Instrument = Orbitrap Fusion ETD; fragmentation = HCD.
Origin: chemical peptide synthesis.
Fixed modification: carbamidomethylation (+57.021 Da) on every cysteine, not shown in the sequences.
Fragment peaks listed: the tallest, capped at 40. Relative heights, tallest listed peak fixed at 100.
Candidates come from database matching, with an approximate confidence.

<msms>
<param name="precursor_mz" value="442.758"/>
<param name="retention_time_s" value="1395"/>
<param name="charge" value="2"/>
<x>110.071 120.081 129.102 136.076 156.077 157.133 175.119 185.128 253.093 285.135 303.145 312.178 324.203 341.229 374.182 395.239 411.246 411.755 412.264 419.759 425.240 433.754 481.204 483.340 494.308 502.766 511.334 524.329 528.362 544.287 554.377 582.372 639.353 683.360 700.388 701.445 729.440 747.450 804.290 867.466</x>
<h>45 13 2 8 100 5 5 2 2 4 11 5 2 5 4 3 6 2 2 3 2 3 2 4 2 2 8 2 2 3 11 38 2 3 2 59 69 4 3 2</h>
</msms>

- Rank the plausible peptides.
  ALRAVAFH (firm)

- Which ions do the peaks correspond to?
  immonium H (110.071) | immonium F (120.081) | y1 (156.077) | a2 (157.133) | b2 (185.128) | y2-18 (285.135) | y2 (303.145) | b3-17 (324.203) | b3 (341.229) | y3 (374.182) | b4-17 (395.239) | b4 (412.264) | precursor-18^2 (433.754) | a5 (483.340) | b5-17 (494.308) | b5 (511.334) | y5 (544.287) | a6 (554.377) | b6 (582.372) | y6-17 (683.360) | y6 (700.388) | a7 (701.445) | b7 (729.440)

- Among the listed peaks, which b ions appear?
  b2, b3, b4, b5, b6 and b7.

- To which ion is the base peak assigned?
  The peak at m/z 156.077 is assigned to y1, which represents the last residue (H), charge 1+.

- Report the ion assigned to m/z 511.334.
  Identity of m/z 511.334: b5 - the first 5 residues (ALRAV), charge 1+.

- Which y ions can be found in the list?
  y1, y2, y3, y5 and y6.